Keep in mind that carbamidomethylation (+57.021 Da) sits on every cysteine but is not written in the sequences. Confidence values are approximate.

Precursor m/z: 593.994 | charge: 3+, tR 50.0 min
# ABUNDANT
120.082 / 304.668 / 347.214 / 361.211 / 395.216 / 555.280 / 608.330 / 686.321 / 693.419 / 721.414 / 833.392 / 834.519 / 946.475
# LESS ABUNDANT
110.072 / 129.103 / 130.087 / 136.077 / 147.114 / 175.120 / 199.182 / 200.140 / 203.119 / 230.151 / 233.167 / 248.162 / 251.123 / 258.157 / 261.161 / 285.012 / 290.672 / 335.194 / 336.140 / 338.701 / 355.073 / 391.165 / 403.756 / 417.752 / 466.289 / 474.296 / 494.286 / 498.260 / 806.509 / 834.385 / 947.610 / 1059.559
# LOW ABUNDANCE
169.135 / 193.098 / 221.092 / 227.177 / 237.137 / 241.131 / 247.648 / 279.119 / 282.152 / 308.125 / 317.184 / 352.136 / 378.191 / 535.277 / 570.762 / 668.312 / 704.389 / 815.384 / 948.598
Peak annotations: y_1 at 147.114, y_2 at 248.162, y_3 at 335.194, y_4 at 498.260, y_5 at 555.280, y_6 at 686.321, y_7 at 833.392, y_8 at 946.475, y_9 at 1059.559, b_2 at 258.157, b_3 at 395.216, b_4 at 494.286, b_4^2 at 247.648, b_5 at 608.330, b_5^2 at 304.668, b_6 at 721.414, b_6^2 at 361.211, b_7^2 at 417.752, b_8^2 at 474.296, y_1-18 at 129.103, y_1-17 at 130.087, y_2-18 at 230.151, y_3-18 at 317.184, y_6-18 at 668.312, y_7-18 at 815.384, b_2-17 at 241.131, b_3-17 at 378.191, b_6-17 at 704.389, a_4 at 466.289, a_6 at 693.419, int. GY-28 at 193.098, int. IL-28 at 199.182, int. GY at 221.092, int. IL at 227.177, int. LF-28 at 233.167, int. HV at 237.137, int. FM-28 at 251.123, int. LF at 261.161, int. FM at 279.119, int. GYS at 308.125, int. FMG at 336.140, int. MGY at 352.136, immonium H at 110.072, immonium F at 120.082, immonium Y at 136.077
Candidate peptides:
- TRHVNILLFMGYSTK: firm, 99%
Mods: none; Molecular formula: C81H130N22O21S; Calculated monoisotopic mass: 1778.9502 Da; Intensity explained: 82%; Backbone bonds with an ion: 13 of 14; Protein: Serine/threonine-protein kinase B-raf (BRAF, P15056); Protein's organism: Homo sapiens; Residues whose order the peaks leave open: T1-R2

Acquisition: The sample was obtained from Homo sapiens. Proteins were digested with trypsin. Note that fragmentation was by HCD.